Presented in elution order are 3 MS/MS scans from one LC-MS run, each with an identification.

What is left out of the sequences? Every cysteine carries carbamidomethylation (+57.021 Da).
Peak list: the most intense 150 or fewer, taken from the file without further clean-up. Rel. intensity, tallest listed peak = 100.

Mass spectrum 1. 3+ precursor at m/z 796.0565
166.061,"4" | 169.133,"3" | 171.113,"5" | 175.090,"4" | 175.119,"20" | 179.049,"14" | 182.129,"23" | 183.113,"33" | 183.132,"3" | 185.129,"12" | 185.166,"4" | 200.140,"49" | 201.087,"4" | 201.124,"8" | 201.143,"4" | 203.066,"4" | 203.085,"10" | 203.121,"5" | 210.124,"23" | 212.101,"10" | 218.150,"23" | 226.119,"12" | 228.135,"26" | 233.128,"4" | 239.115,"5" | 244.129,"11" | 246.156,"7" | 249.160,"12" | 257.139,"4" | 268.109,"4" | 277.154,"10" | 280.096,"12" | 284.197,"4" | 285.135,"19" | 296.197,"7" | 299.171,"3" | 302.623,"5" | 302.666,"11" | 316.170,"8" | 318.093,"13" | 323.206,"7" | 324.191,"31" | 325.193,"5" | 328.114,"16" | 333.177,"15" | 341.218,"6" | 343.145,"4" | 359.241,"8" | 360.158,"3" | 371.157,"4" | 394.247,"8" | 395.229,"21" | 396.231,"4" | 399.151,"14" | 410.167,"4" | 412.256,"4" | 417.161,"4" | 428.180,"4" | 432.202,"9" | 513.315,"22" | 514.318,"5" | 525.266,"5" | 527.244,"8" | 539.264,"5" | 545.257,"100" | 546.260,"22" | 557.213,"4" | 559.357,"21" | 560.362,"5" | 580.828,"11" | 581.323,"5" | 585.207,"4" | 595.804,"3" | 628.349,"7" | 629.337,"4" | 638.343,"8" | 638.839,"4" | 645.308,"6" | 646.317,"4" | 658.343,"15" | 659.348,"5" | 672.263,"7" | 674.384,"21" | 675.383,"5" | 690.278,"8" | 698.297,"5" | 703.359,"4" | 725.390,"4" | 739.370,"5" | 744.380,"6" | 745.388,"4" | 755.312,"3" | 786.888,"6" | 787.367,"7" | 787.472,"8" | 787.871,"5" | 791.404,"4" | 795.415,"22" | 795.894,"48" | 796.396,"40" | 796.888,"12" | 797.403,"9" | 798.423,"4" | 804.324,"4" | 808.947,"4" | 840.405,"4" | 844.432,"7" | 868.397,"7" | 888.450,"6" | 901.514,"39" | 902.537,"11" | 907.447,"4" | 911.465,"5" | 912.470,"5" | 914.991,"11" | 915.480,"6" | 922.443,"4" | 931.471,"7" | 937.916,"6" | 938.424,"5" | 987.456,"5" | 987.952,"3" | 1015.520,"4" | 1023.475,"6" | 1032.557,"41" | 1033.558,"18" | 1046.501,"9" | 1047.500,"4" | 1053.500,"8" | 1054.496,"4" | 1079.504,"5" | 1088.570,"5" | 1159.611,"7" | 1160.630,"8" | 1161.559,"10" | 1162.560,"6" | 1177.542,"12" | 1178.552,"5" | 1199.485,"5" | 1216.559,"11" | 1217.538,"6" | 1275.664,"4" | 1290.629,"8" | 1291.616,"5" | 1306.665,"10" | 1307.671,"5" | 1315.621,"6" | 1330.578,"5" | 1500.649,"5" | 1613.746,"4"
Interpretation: QVIAVACDTHLMDSSVIPDDAK isolated at M+1
Estimated probability: 0.99
Matched intensity: 34% | Bonds covered: 12 of 21 | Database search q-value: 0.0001 | Source protein: alanine transaminase (EmuJ_000475400, A0A068Y5S3) | Residues: 92-113 | Order not shown by the fragments: Q1-V2, A6-H10, S14-V16, P18-D19, A21-K22
Fragment annotation: 200.140 is a(2) | 201.124 is y(2)-NH3 | 201.143 is a(2) 13C | 210.124 is b(2)-H2O | 218.150 is y(2) | 228.135 is b(2) | 284.197 is internal VIA | 323.206 is b(3)-H2O | 324.191 is b(3)-NH3 | 325.193 is b(3)-NH3 13C | 328.114 is internal PDD | 333.177 is y(3) | 341.218 is b(3) | 360.158 is internal LMD | 394.247 is b(4)-H2O | 395.229 is b(4)-NH3 | 396.231 is b(4)-NH3 13C | 399.151 is internal PDDA | 412.256 is b(4) | 527.244 is y(5)-H2O | 539.264 is b(10)-H2O^2+ | 545.257 is y(5) | 546.260 is y(5) 13C | 595.804 is b(11)-H2O^2+ | 658.343 is y(6) | 659.348 is y(6) 13C | 931.471 is y(9) | 937.916 is y(17)^2+ | 938.424 is y(17)^2+ 13C | 987.456 is y(18)^2+ | 987.952 is y(18)^2+ 13C | 1046.501 is y(10) | 1047.500 is y(10) 13C | 1079.504 is y(20)^2+ | 1177.542 is y(11) | 1178.552 is y(11) 13C | 1290.629 is y(12)

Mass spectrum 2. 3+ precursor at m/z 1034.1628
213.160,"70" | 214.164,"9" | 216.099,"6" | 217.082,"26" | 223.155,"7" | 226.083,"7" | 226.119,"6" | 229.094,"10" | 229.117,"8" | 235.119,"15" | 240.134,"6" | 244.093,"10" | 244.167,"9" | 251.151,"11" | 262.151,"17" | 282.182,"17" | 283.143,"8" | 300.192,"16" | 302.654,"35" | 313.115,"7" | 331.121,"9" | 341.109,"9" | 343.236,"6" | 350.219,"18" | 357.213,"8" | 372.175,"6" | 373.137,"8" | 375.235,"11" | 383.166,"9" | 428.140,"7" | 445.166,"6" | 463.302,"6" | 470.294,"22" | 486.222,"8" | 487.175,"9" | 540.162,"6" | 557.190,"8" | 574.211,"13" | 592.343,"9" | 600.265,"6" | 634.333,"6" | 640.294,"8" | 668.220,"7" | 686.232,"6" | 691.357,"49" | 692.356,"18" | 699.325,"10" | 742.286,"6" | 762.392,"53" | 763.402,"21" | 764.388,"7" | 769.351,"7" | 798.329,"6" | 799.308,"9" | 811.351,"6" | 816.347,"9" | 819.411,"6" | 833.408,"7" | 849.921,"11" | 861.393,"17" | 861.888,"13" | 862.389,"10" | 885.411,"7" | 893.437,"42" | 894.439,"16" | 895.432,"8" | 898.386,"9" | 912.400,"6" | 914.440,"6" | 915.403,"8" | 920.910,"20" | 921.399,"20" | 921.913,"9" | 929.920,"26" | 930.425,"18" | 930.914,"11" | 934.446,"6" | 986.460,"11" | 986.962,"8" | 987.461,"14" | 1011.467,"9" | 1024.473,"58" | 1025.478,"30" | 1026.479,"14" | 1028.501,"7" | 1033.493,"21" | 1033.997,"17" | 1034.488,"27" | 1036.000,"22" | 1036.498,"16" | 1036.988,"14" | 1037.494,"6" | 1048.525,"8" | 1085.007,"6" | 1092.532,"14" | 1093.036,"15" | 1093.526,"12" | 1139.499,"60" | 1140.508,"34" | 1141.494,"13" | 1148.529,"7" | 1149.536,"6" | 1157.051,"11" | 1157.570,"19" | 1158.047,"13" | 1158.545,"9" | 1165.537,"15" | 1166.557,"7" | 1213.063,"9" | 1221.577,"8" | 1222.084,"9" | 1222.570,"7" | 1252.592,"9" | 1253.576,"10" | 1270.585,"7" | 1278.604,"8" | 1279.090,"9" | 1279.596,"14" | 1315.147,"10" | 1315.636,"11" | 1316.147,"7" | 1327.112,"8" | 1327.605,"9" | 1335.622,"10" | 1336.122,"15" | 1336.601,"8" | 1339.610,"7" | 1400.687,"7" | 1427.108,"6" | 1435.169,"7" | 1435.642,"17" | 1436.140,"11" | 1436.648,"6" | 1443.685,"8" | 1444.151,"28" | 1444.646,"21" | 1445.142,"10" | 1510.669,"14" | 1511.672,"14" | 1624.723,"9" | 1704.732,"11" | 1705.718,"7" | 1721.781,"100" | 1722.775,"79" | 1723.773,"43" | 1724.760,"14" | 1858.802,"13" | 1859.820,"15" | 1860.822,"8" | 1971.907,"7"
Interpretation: VLSENNEEIVLHPNGNSIDMMAGCVISR isolated at M+2
Estimated probability: 0.99
Matched intensity: 66% | Bonds covered: 23 of 27 | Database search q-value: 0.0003 | Source protein: Biotin protein ligase (EmuJ_000518400, A0A077RG44) | Residues: 506-533 | Order not shown by the fragments: V1-L2, G15-N16, C24-V25, S27-R28
Fragment annotation: 213.160 is b(2) | 214.164 is b(2) 13C | 216.099 is internal EN-CO | 217.082 is internal SE | 223.155 is internal LH-CO | 226.083 is internal EN-H2O | 229.094 is internal NN | 229.117 is internal ID | 235.119 is internal HP | 244.093 is internal EN | 251.151 is internal LH | 262.151 is y(2) | 282.182 is b(3)-H2O | 300.192 is b(3) | 350.219 is internal VLH | 372.175 is internal EEI | 373.137 is internal NEE | 375.235 is y(3) | 383.166 is internal PNGN | 445.166 is internal SENN | 463.302 is internal IVLH | 486.222 is internal NEEI | 487.175 is internal ENNE | 634.333 is y(5) | 640.294 is b(6)-NH3 | 691.357 is y(6) | 692.356 is y(6) 13C | 762.392 is y(7) | 763.402 is y(7) 13C | 861.393 is y(16)^2+ | 861.888 is y(16)^2+ 13C | 862.389 is y(16)^2+ 13C2 | 893.437 is y(8) | 894.439 is y(8) 13C | 898.386 is b(8)-NH3 | 915.403 is b(8) | 920.910 is y(17)-H2O^2+ | 921.399 is y(17)-NH3^2+ | 929.920 is y(17)^2+ | 930.425 is y(17)^2+ 13C | 986.460 is y(18)^2+ | 986.962 is y(18)^2+ 13C | 987.461 is y(18)^2+ 13C2 | 1011.467 is b(9)-NH3 | 1024.473 is y(9) | 1025.478 is y(9) 13C | 1026.479 is y(9) 13C2 | 1028.501 is b(9) | 1033.493 is precursor^3+ | 1036.000 is y(19)^2+ | 1036.498 is y(19)^2+ 13C | 1092.532 is y(20)^2+ | 1093.036 is y(20)^2+ 13C | 1139.499 is y(10) | 1140.508 is y(10) 13C | 1148.529 is y(21)-NH3^2+ | 1157.051 is y(21)^2+ | 1213.063 is y(22)-NH3^2+ | 1221.577 is y(22)^2+ | 1222.084 is y(22)^2+ 13C | 1252.592 is y(11) | 1278.604 is y(23)^2+ | 1327.112 is y(24)-NH3^2+ | 1327.605 is y(24)-NH3^2+ 13C | 1335.622 is y(24)^2+ | 1336.122 is y(24)^2+ 13C | 1339.610 is y(12) | 1435.169 is y(26)-NH3^2+ | 1435.642 is y(13)-H2O | 1436.648 is y(13)-H2O 13C | 1443.685 is y(26)^2+ | 1510.669 is y(14) | 1511.672 is y(14) 13C | 1624.723 is y(15) | 1704.732 is y(16)-NH3 | 1721.781 is y(16) | 1722.775 is y(16) 13C | 1723.773 is y(16) 13C2 | 1971.907 is y(18)

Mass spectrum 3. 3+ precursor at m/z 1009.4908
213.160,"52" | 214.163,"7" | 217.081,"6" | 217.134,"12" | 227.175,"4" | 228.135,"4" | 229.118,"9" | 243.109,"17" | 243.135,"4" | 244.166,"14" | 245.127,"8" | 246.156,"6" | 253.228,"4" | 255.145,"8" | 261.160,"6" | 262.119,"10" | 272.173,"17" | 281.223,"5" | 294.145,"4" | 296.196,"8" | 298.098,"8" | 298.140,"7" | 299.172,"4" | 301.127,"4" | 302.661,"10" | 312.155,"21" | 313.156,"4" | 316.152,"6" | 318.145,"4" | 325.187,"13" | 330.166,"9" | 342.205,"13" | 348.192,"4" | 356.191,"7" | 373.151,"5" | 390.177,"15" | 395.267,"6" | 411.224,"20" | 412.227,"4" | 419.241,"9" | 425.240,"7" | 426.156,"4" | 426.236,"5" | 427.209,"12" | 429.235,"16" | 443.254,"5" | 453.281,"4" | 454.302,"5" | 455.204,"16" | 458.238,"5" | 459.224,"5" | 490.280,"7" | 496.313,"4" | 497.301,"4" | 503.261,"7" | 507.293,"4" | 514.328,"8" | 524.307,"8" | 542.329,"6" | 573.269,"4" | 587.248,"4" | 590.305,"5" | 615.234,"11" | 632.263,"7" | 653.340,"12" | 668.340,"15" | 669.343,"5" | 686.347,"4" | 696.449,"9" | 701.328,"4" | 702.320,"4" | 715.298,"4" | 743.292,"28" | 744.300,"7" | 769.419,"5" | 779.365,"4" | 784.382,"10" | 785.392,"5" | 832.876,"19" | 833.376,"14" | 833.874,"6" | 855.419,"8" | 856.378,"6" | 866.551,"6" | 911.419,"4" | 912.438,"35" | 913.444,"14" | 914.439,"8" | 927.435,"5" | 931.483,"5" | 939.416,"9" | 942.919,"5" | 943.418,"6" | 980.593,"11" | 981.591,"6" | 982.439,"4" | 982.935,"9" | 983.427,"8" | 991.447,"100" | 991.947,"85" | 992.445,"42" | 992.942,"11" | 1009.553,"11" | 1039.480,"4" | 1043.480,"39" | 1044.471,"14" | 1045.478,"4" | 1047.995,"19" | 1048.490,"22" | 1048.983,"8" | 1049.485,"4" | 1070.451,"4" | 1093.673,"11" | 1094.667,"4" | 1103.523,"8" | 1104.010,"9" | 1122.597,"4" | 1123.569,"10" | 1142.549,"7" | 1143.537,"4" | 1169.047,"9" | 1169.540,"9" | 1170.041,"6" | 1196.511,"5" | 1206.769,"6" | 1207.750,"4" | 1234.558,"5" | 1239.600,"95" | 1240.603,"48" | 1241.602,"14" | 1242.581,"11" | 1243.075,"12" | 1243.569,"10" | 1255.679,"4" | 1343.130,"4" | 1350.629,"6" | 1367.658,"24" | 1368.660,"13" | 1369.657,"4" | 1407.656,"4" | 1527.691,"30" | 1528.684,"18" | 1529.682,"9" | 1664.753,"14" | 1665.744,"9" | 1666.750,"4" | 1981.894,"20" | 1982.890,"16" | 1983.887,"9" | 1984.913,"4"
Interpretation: LVESLFNQLPGYHCQPVMGAMYAFPR isolated at M+1
Estimated probability: 0.99
Matched intensity: 75% | Bonds covered: 21 of 25 | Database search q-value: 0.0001 | Source protein: alanine transaminase (EmuJ_000475400, A0A068Y5S3) | Residues: 399-424 | Order not shown by the fragments: L1-V2, N7-Q8, G11-Y12, P25-R26
Fragment annotation: 213.160 is b(2) | 214.163 is b(2) 13C | 217.081 is internal ES | 217.134 is internal FP-CO | 229.118 is internal VE | 243.109 is internal NQ | 245.127 is internal FP | 255.145 is y(2)-NH3 | 261.160 is internal LF | 262.119 is internal FN | 272.173 is y(2) | 298.098 is internal HC | 298.140 is internal VES-H2O | 312.155 is internal ESL-H2O | 313.156 is internal ESL-H2O 13C | 316.152 is internal VES | 318.145 is internal PGY | 325.187 is internal QPV | 330.166 is internal ESL | 342.205 is b(3) | 348.192 is internal SLF | 356.191 is internal NQL | 390.177 is internal FNQ | 411.224 is b(4)-H2O | 412.227 is b(4)-H2O 13C | 419.241 is y(3) | 426.156 is internal HCQ | 429.235 is b(4) | 455.204 is internal PGYH | 490.280 is y(4) | 503.261 is internal LFNQ | 524.307 is b(5)-H2O | 615.234 is internal PGYHC | 653.340 is y(5) | 743.292 is internal PGYHCQ | 744.300 is internal PGYHCQ 13C | 784.382 is y(6) | 832.876 is y(14)^2+ | 833.376 is y(14)^2+ 13C | 833.874 is y(14)^2+ 13C2 | 855.419 is y(7) | 912.438 is y(8) | 913.444 is y(8) 13C | 931.483 is b(8) | 942.919 is y(16)^2+ | 943.418 is y(16)^2+ 13C | 982.935 is y(17)-NH3^2+ | 991.447 is y(17)^2+ | 991.947 is y(17)^2+ 13C | 992.445 is y(17)^2+ 13C2 | 992.942 is y(17)^2+ 13C3 | 1039.480 is y(18)-NH3^2+ | 1043.480 is y(9) | 1047.995 is y(18)^2+ | 1048.490 is y(18)^2+ 13C | 1048.983 is y(18)^2+ 13C2 | 1049.485 is y(18)^2+ 13C3 | 1142.549 is y(10) | 1169.047 is y(20)^2+ | 1169.540 is y(20)^2+ 13C | 1170.041 is y(20)^2+ 13C2 | 1239.600 is y(11) | 1240.603 is y(11) 13C | 1241.602 is y(11) 13C2 | 1242.581 is y(21)^2+ | 1243.075 is y(21)^2+ 13C | 1243.569 is y(21)^2+ 13C2 | 1350.629 is y(12)-NH3 | 1367.658 is y(12) | 1368.660 is y(12) 13C | 1369.657 is y(12) 13C2 | 1527.691 is y(13) | 1528.684 is y(13) 13C | 1529.682 is y(13) 13C2 | 1664.753 is y(14) | 1665.744 is y(14) 13C | 1666.750 is y(14) 13C2 | 1981.894 is y(17) | 1982.890 is y(17) 13C | 1983.887 is y(17) 13C2

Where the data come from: The sample was taken from Echinococcus multilocularis. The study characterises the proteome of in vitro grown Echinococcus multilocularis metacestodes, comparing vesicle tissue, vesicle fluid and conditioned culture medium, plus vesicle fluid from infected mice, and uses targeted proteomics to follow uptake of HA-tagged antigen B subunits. Sample conditions: material: metacestode vesicle tissue; method: nanoLC C18, Q Exactive, data-dependent label-free. Proteins were proteolysed with trypsin. Fragmentation used: HCD.